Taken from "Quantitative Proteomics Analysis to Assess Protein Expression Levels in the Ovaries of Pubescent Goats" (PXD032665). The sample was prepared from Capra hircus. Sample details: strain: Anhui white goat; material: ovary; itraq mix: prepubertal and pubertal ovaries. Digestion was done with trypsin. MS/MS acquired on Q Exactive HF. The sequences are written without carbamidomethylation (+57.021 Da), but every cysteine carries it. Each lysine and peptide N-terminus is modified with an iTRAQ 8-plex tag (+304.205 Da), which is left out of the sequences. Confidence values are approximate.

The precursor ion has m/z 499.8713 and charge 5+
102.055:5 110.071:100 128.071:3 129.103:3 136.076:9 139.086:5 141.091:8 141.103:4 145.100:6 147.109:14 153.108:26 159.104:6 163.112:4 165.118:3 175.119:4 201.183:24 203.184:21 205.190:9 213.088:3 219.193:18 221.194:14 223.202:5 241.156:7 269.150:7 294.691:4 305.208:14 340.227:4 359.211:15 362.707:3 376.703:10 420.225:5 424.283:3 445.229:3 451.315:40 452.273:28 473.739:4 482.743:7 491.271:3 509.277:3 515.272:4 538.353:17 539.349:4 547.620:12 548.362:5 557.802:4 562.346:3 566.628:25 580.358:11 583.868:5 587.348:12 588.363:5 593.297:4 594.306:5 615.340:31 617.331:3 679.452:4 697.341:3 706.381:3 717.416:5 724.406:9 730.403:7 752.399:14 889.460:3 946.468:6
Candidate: FYHPDKEDGM[+15.9949]LSK
How sure: 99%
Modified residues: oxidation on M10 | Formula: C91[13C]21H175N26[15N]3O32S | Calculated monoisotopic mass: 2494.3294 Da | Matched intensity: 54% | Stretches of unproven order: P4-D5, K6-E7, M10-L11
What each peak is:
102.055 5 immonium E
110.071 100 immonium H
128.071 3 none
129.103 3 none
136.076 9 immonium Y
139.086 5 none
141.091 8 none
141.103 4 none
145.100 6 none
147.109 14 none
153.108 26 none
159.104 6 none
163.112 4 none
165.118 3 none
175.119 4 none
201.183 24 none
203.184 21 none
205.190 9 none
213.088 3 PD internal
219.193 18 none
221.194 14 none
223.202 5 none
241.156 7 none
269.150 7 none
294.691 4 none
305.208 14 intact tag
340.227 4 none
359.211 15 none
362.707 3 none
376.703 10 b3²⁺
420.225 5 none
424.283 3 a1
445.229 3 none
451.315 40 y1
452.273 28 b1
473.739 4 b5-H2O²⁺
482.743 7 b5²⁺
491.271 3 none
509.277 3 b7³⁺
515.272 4 none
538.353 17 y2
539.349 4 none
547.620 12 b8³⁺
548.362 5 none
557.802 4 none
562.346 3 KE internal
566.628 25 b9³⁺
580.358 11 none
583.868 5 none
587.348 12 a2
588.363 5 none
593.297 4 none
594.306 5 none
615.340 31 b2
617.331 3 none
679.452 4 none
697.341 3 none
706.381 3 none
717.416 5 none
724.406 9 a3
730.403 7 none
752.399 14 b3
889.460 3 none
946.468 6 b5-H2O